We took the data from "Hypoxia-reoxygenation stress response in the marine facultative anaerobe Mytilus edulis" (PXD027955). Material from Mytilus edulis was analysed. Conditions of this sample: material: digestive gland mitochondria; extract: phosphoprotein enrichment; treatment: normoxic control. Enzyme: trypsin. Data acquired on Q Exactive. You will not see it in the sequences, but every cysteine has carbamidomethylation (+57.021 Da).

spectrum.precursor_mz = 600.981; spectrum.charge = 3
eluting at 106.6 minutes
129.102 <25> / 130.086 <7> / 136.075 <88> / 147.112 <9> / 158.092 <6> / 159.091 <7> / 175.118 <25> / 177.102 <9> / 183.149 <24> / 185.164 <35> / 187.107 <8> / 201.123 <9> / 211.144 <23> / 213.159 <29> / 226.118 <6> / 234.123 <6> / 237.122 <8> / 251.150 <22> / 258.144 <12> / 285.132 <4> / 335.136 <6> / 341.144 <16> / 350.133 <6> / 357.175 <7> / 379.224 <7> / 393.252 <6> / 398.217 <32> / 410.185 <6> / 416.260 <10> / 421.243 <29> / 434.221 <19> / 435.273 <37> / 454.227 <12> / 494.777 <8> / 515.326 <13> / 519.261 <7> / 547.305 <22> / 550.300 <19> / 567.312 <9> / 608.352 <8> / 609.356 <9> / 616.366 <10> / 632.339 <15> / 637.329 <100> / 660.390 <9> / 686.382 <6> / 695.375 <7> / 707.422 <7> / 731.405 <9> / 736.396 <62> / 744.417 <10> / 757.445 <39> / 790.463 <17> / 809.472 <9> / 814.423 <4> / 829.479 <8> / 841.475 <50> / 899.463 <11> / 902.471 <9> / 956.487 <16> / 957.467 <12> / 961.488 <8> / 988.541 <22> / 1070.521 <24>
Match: FKENLVNGYVSDFLR (near certain, 99%)
Explained intensity: 40%
Backbone bonds with an ion: 10 of 14
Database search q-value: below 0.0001
Precursor neutral mass: 1799.921 Da
Order taken from the database: F1-N4, F13-L14
What each peak is: 175.118 -> y(1), 435.273 -> y(3), 550.300 -> y(4), 637.329 -> y(5), 736.396 -> y(6), 899.463 -> y(7), 956.487 -> y(8), 1070.521 -> y(9), 519.261 -> b(4), 632.339 -> b(5), 731.405 -> b(6), 902.471 -> b(8), 158.092 -> y(1)-NH3, 335.136 -> int. NGY, 350.133 -> int. SDF, 357.175 -> int. ENL, 136.075 -> imm(Y)
Probable second peptide in the scan: IHFPLVTYAPIISAEK/3 at m/z 600.34, with 147.112 -> y(1), 251.150 -> b(2), 398.217 -> b(3), 434.221 -> y(4), 547.305 -> y(5), 608.352 -> b(5), 660.390 -> y(6), 707.422 -> b(6), 757.445 -> y(7)